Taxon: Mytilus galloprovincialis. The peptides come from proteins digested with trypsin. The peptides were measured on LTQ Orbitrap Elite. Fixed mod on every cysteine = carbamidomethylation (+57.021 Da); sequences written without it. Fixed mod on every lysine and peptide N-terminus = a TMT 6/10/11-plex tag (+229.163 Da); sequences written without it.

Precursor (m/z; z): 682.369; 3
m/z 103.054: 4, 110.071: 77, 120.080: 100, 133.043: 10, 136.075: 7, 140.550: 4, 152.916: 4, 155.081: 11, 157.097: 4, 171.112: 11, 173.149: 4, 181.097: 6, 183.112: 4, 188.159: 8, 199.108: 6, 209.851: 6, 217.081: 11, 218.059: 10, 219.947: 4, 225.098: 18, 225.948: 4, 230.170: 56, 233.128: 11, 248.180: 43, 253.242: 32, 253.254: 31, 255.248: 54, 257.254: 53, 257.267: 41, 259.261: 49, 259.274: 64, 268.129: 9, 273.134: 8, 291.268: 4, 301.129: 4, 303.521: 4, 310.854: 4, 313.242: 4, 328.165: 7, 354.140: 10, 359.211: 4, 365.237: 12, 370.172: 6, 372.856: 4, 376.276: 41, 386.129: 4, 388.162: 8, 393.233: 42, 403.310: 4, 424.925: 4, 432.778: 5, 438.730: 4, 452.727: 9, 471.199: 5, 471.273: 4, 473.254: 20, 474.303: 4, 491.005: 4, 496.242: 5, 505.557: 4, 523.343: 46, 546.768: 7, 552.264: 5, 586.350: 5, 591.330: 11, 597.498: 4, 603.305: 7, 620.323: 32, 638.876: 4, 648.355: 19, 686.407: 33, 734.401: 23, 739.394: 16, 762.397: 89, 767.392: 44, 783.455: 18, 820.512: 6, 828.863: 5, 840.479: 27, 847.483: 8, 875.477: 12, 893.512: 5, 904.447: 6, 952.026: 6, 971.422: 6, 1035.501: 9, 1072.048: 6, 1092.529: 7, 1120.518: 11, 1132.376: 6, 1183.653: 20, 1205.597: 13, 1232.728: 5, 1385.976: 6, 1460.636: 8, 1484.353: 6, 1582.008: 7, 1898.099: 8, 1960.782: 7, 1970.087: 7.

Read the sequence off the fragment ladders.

Given a precursor m/z of 682.369 and a charge of 3+, the neutral mass equals 2044.085 Da.

For the y series, read from the C-terminus and start from water plus a proton (19.018):
y1 376.276: +357.258 = K(+229.16)
y2 523.343: +147.067 = F
y3 686.407: +163.064 = Y
y4 783.455: +97.048 = P
y5 840.479: +57.024 = G
The gap from the last y ion to the whole peptide (MH+) is 1204.61, which corresponds to a gap of unknown composition

b series read N-terminus first; origin at a proton (1.007):
b1 393.233: +392.226 = Y with the terminal +229.16
b3 591.330: +198.097 = a gap consistent with P + T
b4 648.355: +57.025 = G
b5 762.397: +114.042 = N
b6 875.477: +113.080 = L/I
b7 1035.501: +160.024 = C(+57.02)
b8 1092.529: +57.028 = G
b9 1205.597: +113.068 = L/I

Partial sequence: Y[198.097 Da]GNLCGLGPYFK. Each L may be isoleucine.

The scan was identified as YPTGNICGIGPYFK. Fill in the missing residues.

PT accounts for the 198.097 gap (calc. 198.100).
Total: 2044.086 Da calculated, 2044.085 Da from the precursor.

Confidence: 99%
Marked peaks: 376.28 = y1 | 523.34 = y2 | 686.41 = y3 | 783.46 = y4 | 840.48 = y5 | 393.23 = b1 | 591.33 = b3 | 648.36 = b4 | 762.40 = b5 | 875.48 = b6 | 1035.50 = b7 | 1092.53 = b8 | 1205.60 = b9 | 365.24 = a1 | 734.40 = a5 | 847.48 = a6 | 370.17 = int. PTGN | 388.16 = int. NIC | 120.08 = imm. F | 133.04 = imm. C(cam) | 136.08 = imm. Y | 230.17 = whole tag